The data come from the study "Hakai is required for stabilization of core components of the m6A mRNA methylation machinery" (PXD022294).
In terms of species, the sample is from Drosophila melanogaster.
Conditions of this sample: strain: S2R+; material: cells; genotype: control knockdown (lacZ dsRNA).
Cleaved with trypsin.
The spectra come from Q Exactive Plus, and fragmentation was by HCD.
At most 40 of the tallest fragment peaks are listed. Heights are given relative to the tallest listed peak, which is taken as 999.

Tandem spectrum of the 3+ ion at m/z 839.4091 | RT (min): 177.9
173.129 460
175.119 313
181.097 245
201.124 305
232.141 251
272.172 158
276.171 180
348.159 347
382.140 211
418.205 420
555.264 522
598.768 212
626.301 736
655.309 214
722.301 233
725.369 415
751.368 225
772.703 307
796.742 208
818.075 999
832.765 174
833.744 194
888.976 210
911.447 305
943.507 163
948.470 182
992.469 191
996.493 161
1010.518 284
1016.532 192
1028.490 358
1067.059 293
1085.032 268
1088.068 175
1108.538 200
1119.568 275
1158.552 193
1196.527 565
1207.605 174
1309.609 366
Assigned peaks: a2 (173.13) | y1 (175.12) | y3(2+) (181.10) | b2 (201.12) | y2 (232.14) | b3 (348.16) | y4 (418.21) | y5 (555.26) | y10(2+) (598.77) | y6 (626.30) | y11(2+) (655.31) | y7 (725.37) | y20(3+) (772.70) | precursor-CH4SO(3+) (818.08) | y8 (911.45) | y18-CH4SO(2+) (996.49) | y18(2+) (1028.49) | y19(2+) (1085.03) | b10 (1108.54) | y20(2+) (1158.55) | y10 (1196.53) | b11 (1207.61) | y11 (1309.61)
Peptide call: SIM[+15.9949]LGSM[+15.9949]KDLVLGC[+125.0477]WVAHGEGR, 0.99
PTMs: oxidation on M3, oxidation on M7 and N-ethylmaleimide on C14
Molecular formula: C108H174N30O33S3
Cleavages seen: 14 of 21
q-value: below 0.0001
Source protein: Phosphoribosylformylglycinamidine synthase (Pfas, P35421)
Location: 1229-1250
Organism: Drosophila melanogaster
Neutral mass: 2515.205 Da
Order taken from the database: S1-I2, G5-L10, G13-C14